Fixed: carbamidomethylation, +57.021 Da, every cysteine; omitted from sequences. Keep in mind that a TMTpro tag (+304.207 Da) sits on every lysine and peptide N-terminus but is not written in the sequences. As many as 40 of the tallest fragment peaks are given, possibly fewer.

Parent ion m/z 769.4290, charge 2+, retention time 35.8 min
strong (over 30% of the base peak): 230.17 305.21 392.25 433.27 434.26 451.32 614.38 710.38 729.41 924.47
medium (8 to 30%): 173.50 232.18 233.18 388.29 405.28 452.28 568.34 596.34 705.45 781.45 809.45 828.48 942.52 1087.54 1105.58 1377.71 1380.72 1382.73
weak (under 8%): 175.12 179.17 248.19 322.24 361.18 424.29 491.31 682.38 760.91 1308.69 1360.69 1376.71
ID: QYNVDYK
Match confidence: 99%
Modifications: only the fixed ones; Chemical formula: C58[13C]14H110N12[15N]4O20; Calculated mass: 1536.8433 Da; Explained intensity: 56%; Bond coverage: 6 of 6; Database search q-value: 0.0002; Protein match: COP9 signalosome complex subunit 4 (Cops4, Q68FS2); Residues: 138-144; Observed mass: 1536.843 Da
Explained peaks:
305.21: tag ion
405.28: a1
433.27: b1
451.32: y1
568.34: a2
596.34: b2
614.38: y2
682.38: a3
710.38: b3
729.41: y3
760.91: precursor-NH3++
781.45: a4
809.45: b4
828.48: y4
924.47: b5
942.52: y5
1087.54: b6
1105.58: y6

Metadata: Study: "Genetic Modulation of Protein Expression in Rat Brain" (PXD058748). In terms of species, the sample is from Rattus norvegicus. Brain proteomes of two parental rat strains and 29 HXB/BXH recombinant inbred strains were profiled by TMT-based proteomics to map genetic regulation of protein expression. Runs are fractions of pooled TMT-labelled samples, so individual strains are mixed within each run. Recorded for this sample: material: whole brain. The digest was prepared with trypsin. The mass spectrometer used was Orbitrap Fusion, with HCD as the fragmentation method.